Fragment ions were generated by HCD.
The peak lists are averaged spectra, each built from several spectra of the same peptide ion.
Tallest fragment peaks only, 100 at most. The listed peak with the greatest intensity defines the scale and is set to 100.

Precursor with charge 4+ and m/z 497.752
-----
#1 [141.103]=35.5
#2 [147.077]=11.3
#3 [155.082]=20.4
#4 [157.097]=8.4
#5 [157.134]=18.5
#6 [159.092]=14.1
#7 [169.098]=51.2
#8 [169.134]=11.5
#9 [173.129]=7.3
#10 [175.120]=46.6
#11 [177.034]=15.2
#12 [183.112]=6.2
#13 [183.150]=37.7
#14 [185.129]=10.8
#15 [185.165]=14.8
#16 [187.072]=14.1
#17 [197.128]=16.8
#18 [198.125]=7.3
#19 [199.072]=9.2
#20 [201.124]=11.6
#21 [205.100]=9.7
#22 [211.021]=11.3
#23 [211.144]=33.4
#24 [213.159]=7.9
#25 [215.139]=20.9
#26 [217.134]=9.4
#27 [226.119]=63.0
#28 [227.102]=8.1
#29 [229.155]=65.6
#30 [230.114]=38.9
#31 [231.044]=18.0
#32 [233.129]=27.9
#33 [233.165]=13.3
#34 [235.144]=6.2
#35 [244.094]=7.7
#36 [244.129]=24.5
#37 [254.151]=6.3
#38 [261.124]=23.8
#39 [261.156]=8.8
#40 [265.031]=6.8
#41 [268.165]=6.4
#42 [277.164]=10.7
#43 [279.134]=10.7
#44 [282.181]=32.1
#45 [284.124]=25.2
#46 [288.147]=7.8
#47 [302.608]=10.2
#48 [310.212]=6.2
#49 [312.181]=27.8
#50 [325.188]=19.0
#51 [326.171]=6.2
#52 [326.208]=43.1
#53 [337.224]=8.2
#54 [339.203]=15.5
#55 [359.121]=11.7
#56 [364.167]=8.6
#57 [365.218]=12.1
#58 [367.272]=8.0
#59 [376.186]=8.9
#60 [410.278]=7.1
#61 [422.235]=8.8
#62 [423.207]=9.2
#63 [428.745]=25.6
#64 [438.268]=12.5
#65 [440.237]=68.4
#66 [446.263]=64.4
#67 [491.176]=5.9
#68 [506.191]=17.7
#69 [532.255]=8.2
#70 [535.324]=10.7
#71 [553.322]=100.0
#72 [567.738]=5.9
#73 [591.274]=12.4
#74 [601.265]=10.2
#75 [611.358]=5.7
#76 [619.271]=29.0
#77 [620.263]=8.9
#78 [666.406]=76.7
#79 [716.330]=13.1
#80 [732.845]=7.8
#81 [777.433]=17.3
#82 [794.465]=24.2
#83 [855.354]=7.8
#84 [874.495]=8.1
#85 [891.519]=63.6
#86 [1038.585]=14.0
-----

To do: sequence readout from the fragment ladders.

The precursor at m/z 497.752 with charge 4+ has a neutral mass of 1986.979 Da.

Stepping through the y ions from the C-terminus, beginning from water plus a proton (19.018):
y1 175.120: +156.102 = R
y2 312.181: +137.061 = H
y3 440.237: +128.056 = Q
y4 553.322: +113.085 = L/I
y5 666.406: +113.084 = L/I
y6 794.465: +128.059 = Q
y7 891.519: +97.054 = P
y8 1038.585: +147.066 = F
From the last y ion to the whole peptide (MH+): 949.40 = residues left unassigned

b ladder from the N-terminus, baseline proton = 1.007:
b2 211.144: +210.137 = possibly L/I + P (order not shown)
b3 282.181: +71.037 = A

From b 282.181, y 1038.585 and the neutral mass: 668.23 = residues left unassigned

What the steps support is (210.137 Da)A(668.23 Da)FPQLLQHR; they leave the rest open. Each L may be isoleucine.

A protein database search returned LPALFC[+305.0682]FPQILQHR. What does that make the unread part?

210.137 Da is LP, whose residues add up to 210.137.
668.23 Da is LFC[+305.0682], whose residues add up to 668.230.
The peptide's calculated mass is 1986.981 Da.

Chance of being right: 0.99
Matched peaks:
- y4, 553.322
- y5, 666.406
- y3, 440.237
- y7(2+), 446.263
- y7, 891.519
- y1, 175.120
- a2, 183.150
- b2, 211.144
- b3, 282.181
- y2, 312.181
- y6, 794.465
- y6-17, 777.433
- internal PQI, 339.203
- y8, 1038.585
- y4(2+), 277.164
- y3-17, 423.207
- y7-17, 874.495